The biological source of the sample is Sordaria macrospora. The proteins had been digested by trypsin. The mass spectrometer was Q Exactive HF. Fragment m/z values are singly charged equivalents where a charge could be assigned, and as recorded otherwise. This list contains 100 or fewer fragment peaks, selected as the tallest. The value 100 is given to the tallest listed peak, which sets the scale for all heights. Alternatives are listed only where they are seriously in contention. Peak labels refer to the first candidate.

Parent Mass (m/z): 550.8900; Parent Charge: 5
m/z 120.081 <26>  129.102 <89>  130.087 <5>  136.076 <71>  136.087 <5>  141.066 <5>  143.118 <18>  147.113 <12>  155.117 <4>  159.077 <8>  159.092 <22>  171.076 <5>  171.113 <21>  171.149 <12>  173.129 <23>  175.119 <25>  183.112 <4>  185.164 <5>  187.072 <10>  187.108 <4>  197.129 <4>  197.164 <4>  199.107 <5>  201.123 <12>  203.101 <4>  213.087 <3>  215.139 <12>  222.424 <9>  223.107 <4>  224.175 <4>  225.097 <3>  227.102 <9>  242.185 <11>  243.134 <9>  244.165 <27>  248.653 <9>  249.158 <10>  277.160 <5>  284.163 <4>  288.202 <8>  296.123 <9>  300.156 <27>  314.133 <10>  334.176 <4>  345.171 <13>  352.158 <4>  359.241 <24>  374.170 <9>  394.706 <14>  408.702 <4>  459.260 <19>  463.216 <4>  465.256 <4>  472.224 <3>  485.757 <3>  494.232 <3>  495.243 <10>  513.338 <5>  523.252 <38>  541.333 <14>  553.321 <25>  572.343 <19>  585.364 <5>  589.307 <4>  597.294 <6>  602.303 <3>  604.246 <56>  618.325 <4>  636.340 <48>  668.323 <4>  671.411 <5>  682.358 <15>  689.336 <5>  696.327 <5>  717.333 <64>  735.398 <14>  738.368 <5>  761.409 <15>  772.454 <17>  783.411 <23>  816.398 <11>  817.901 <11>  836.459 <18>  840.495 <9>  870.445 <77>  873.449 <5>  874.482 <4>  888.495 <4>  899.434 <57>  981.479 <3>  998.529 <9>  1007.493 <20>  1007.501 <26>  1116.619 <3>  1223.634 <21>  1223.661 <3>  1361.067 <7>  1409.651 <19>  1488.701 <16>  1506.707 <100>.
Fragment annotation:
- y1, 175.119
- y2, 288.202
- y3, 359.241
- y4 2+, 248.653
- y5, 553.321
- y5 2+, 277.160
- y6, 682.358
- y7, 783.411
- y8, 870.445
- y9, 1007.501
- y10 2+, 597.294
- y12, 1409.651
- y13, 1506.707
- y14 2+, 817.901
- b2, 242.185
- b5, 541.333
- b7, 761.409
- b10, 1116.619
- y9-H2O 2+, 495.243
- y12-H2O 2+, 696.327
- y13-H2O, 1488.701
- b2-H2O, 224.175
- a5, 513.338
- internal PSE-H2O, 296.123
- internal LGE, 300.156
- internal PSE, 314.133
- internal LYG, 334.176
- internal GELY, 463.216
- immonium Y, 136.076
- immonium W, 159.092
Best hit: KLGELYGLELKPSEWHSTEGHALR, firm
Precursor error: -1.9 ppm
Explained intensity: 40%
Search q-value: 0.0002
Protein: Uncharacterized protein (SMACR_01839, A0A8S9A0M4)
Protein positions: 117-140
Neutral mass: 2749.414 Da
Stretches of unproven order: K1-L2, G3-L5, Y6-G7, L8-L10, S13-E14